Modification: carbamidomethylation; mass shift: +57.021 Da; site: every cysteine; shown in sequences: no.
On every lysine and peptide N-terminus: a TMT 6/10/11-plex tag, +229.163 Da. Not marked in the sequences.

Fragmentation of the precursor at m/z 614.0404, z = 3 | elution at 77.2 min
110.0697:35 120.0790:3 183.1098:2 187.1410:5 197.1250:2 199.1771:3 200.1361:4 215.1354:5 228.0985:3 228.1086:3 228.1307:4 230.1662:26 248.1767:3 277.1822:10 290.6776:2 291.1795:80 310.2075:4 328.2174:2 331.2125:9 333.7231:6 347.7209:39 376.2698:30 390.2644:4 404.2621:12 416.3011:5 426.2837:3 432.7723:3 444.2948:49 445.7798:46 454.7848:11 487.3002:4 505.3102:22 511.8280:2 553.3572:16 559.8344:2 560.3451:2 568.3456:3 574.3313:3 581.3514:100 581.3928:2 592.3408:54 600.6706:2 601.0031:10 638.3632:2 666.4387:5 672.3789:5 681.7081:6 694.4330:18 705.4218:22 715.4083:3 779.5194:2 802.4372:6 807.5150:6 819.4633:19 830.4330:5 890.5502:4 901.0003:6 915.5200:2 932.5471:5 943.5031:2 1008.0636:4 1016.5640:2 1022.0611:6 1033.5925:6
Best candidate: TLHLLTLNLSEK
Confidence in the match: 0.99
Formula: C78[13C]8H148N18[15N]2O23
Calculated monoisotopic mass: 1839.1235 Da
Bond coverage: 11 of 11
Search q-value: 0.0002
Stretches of unproven order: none
Identified fragments: 581.3514 = b3 | 291.1795 = b3²⁺ | 592.3408 = y3 | 444.2948 = b2 | 445.7798 = b6-H2O²⁺ | 347.7209 = b4²⁺ | 110.0697 = H immonium | 376.2698 = y1 | 230.1662 = whole tag | 505.3102 = y2 | 705.4218 = y4 | 819.4633 = y5 | 694.4330 = b4 | 553.3572 = a3 | 404.2621 = b5²⁺ | 454.7848 = b6²⁺ | 331.2125 = b1 | 1033.5925 = y7 | 802.4372 = y5-NH3 | 807.5150 = b5 | 187.1410 = LT-CO internal | 932.5471 = y6 | 215.1354 = LT internal | 416.3011 = a2 | 666.4387 = a4 | 200.1361 = LN-CO internal | 228.1307 = LN internal | 310.2075 = LLT-H2O internal | 487.3002 = y2-H2O | 890.5502 = b6-H2O | 568.3456 = b8²⁺ | 574.3313 = y3-H2O | 426.2837 = b2-H2O | 197.1250 = LT-H2O internal | 1016.5640 = y7-NH3 | 328.2174 = LLT internal | 915.5200 = y6-NH3 | 779.5194 = a5 | 559.8344 = b8-NH3²⁺

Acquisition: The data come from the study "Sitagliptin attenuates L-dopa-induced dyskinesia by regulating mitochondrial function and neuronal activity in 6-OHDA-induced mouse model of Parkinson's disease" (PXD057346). Source organism: Mus musculus. Sample details: run type: fraction series; material: striatum; mixed conditions: vehicle + L-dopa and sitagliptin + L-dopa; fraction: fraction 03. Peptides were produced with trypsin as the protease. Recorded with HCD fragmentation (instrument: Orbitrap Exploris 240).